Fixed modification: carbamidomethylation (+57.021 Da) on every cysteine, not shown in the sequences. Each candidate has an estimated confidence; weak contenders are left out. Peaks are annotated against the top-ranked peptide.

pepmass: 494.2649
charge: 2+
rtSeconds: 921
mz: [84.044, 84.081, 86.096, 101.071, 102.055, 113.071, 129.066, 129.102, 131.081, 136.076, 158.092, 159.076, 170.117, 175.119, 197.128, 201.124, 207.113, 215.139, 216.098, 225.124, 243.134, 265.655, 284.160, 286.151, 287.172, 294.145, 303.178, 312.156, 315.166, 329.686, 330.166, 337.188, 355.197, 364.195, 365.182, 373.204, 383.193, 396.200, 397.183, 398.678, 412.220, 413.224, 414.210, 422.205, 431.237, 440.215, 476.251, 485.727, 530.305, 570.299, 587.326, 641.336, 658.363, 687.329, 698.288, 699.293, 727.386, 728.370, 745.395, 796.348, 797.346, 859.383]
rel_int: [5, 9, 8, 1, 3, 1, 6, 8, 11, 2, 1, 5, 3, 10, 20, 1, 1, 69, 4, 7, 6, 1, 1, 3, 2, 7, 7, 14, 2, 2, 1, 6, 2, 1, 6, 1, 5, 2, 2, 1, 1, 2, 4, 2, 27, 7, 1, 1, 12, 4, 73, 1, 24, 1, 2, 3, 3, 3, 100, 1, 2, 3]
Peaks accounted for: [(745.395, "y7"), (587.326, "y5"), (215.139, "a2"), (431.237, "y3"), (658.363, "y6"), (312.156, "b3-H2O"), (530.305, "y4"), (131.081, "int SA-CO"), (175.119, "y1"), (86.096, "immonium L/I"), (303.178, "y2"), (440.215, "b5-H2O"), (225.124, "b2-H2O"), (243.134, "b2"), (129.066, "int AG"), (159.076, "int SA"), (383.193, "b4-H2O"), (84.044, "immonium E-H2O"), (414.210, "y3-NH3"), (570.299, "y5-NH3"), (216.098, "int SAG"), (102.055, "a1"), (286.151, "y2-NH3"), (728.370, "y7-NH3"), (727.386, "y7-H2O"), (329.686, "y6++"), (413.224, "y3-H2O"), (315.166, "int SAGV"), (373.204, "y7++"), (330.166, "b3"), (641.336, "y6-NH3"), (158.092, "y1-NH3"), (201.124, "int IS"), (265.655, "y4++"), (364.195, "y7-H2O++"), (101.071, "immonium Q")]
Top hit: EISAGVQQR
Probability: 0.99
Formula: C40H70N14O15
Calculated mass: 986.5145 Da
Precursor error: +0.7 ppm
Explained intensity: 83%
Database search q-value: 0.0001
Precursor neutral mass: 986.515 Da
Order taken from the database: E1-I2

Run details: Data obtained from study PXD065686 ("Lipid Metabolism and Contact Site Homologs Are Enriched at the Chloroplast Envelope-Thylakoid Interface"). Sample from Lathyrus oleraceus. Conditions of this sample: material: chloroplast membrane fraction; extract: sucrose gradient membrane fraction, in-gel tryptic digest. Proteins were cut into peptides with trypsin. Instrument: Orbitrap Eclipse.